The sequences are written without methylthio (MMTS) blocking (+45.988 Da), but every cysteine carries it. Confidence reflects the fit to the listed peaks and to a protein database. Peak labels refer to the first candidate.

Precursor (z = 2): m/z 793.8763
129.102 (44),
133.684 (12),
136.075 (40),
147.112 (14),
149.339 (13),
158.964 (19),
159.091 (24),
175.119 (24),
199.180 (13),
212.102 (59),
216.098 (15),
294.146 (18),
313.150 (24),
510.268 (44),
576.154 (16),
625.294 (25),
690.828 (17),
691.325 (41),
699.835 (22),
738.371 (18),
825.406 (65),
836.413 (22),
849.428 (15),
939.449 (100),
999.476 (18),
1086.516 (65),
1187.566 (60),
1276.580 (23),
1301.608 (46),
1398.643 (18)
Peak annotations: y1 175.119 | internal-PN 212.102 | internal-NT 216.098 | internal-TPN 313.150 | y4 510.268 | y5 625.294 | y12-H2O^2 690.828 | y12-NH3^2 691.325 | y12^2 699.835 | y6 738.371 | y7 825.406 | y8 939.449 | y9 1086.516 | y10 1187.566 | y11 1301.608 | y12 1398.643
Proposed peptide: STPNTFNSLDFSTR
Confidence in the match: very high, 99%
Molecular formula: C68H103N19O25
Precursor error: +0.5 ppm
Cleavages seen: 10 of 13
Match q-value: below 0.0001
Protein's organism: Saccharomyces cerevisiae
Observed mass: 1585.738 Da
Order taken from the database: S1-T2, F11-T13

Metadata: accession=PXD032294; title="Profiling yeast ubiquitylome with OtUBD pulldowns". Sample: Saccharomyces cerevisiae. The study tests an affinity resin built from a high-affinity ubiquitin-binding domain (OtUBD) for enriching ubiquitylated proteins from budding yeast lysates. One experiment compares OtUBD resin with a control resin under native and denaturing lysis. A second compares OtUBD-enriched ubiquitylomes of wild-type yeast with E3 ligase deletion strains (bre1Δ, pib1Δ) by label-free quantitation. The digestion used trypsin. These spectra were measured on Q Exactive.